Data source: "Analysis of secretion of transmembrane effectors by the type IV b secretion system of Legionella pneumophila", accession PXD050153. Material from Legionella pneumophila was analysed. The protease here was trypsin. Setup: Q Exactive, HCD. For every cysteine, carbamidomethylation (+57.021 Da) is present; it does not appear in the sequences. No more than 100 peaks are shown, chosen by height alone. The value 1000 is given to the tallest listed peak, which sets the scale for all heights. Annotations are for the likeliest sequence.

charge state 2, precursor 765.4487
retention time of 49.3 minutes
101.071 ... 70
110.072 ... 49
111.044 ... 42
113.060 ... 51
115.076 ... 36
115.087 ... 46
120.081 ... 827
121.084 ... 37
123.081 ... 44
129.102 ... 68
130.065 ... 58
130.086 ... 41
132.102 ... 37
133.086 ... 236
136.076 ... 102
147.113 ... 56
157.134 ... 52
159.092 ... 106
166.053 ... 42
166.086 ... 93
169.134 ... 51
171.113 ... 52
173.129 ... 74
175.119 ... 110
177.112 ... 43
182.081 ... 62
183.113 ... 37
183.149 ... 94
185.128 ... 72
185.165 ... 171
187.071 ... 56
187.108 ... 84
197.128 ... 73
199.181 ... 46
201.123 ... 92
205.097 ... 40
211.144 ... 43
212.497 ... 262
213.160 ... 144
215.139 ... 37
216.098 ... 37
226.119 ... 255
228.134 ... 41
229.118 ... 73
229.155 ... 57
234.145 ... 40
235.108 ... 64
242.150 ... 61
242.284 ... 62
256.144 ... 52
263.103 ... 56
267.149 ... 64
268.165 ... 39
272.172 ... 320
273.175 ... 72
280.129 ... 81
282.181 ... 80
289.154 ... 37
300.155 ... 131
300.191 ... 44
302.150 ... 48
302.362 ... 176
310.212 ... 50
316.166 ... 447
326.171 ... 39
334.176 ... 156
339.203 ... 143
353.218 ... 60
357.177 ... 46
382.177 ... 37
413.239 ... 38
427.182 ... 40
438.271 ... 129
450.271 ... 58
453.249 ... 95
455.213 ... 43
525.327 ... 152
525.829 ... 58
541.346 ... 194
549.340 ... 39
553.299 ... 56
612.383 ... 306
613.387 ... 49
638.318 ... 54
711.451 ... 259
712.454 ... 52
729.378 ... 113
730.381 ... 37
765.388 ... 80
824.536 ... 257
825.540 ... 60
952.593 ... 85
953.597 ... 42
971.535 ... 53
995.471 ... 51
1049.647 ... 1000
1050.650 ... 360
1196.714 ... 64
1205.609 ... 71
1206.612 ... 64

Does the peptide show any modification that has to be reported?
No modification to report.

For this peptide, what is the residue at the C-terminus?
Arginine, i.e. R.

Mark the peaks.
y1 175.119 | y5 541.346 | y6 612.383 | y7 711.451 | y8 824.536 | y9 952.593 | y10 1049.647 | y10++ 525.327 | y11 1196.714 | b2 187.108 | b3 334.176 | b3-H2O 316.166 | b9-H2O 971.535 | AGP internal 226.119 | VAG internal 228.134 | GPI internal 268.165 | PIV internal 310.212 | PQL internal 339.203 | SFF internal 382.177 | PQLV internal 438.271 | Q immonium 101.071 | F immonium 120.081 | F immonium isotope 121.084 | y10++ isotope 525.829 | y6 isotope 613.387 | y7 isotope 712.454 | y8 isotope 825.540 | y9 isotope 953.597 | y10 isotope 1050.650

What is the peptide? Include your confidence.
VSFFPQLVAGPIVR, probability 99%

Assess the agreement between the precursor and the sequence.
theoretical_mz=765.4456; error=+4.1 ppm.

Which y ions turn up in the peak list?
y1, y5, y6, y7, y8, y9, y10 and y11.

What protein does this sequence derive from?
Probable alginate O-acetylase (JBK99_06085, A0A378KJX6), residues 156 to 169; number of other genes with the same peptide: 5.

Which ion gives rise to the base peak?
m/z 1049.647 corresponds to y10, i.e. the last 10 residues (PQLVAGPIVR), charge 1+.